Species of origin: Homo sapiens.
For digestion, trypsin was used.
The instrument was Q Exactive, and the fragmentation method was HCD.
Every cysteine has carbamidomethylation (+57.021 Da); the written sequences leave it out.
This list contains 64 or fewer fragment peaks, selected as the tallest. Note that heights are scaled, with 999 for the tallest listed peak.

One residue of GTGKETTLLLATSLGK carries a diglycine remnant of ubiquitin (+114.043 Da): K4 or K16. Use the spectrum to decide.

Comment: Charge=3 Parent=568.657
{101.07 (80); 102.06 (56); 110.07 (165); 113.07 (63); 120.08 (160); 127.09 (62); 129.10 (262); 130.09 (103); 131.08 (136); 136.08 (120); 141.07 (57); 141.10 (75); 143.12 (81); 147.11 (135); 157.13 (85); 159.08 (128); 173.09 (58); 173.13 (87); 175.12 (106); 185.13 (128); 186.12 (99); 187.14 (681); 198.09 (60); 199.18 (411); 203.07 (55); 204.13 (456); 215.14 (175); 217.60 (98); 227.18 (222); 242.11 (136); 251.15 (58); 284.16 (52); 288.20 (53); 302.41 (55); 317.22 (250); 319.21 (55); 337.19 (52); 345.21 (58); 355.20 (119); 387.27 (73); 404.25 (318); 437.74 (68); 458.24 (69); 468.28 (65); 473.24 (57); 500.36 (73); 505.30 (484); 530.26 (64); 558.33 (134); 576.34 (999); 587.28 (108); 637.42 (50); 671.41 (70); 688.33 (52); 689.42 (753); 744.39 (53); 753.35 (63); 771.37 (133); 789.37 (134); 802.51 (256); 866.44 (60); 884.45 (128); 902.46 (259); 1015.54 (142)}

The evidence from y5 at 505.30, y6 at 576.34 and y7 at 689.42 fits K4 and not K16. The modification is assigned to K4: GTGK(gg)ETTLLLATSLGK.

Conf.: 0.99
Peak annotations: 576.34 = y6, 689.42 = y7, 187.14 = TL-CO internal, 505.30 = y5, 204.13 = y2, 199.18 = LL-CO internal, 404.25 = y4, 129.10 = y1-H2O, 902.46 = b8, 802.51 = y8, 317.22 = y3, 227.18 = LL internal, 215.14 = TL internal, 1015.54 = b9, 131.08 = a2, 147.11 = y1, 558.33 = y6-H2O, 789.37 = b7, 771.37 = b7-H2O, 185.13 = LA internal, 159.08 = b2, 884.45 = b8-H2O, 587.28 = b5, 130.09 = y1-NH3, 186.12 = y2-H2O, 157.13 = LA-CO internal, 671.41 = y7-H2O, 458.24 = b4, 530.26 = TGK(gg)E internal, 198.09 = b3-H2O, 173.09 = AT internal, 345.21 = y7++, 141.07 = b2-H2O, 473.24 = K(gg)ET internal, 102.06 = imm E, 688.33 = b6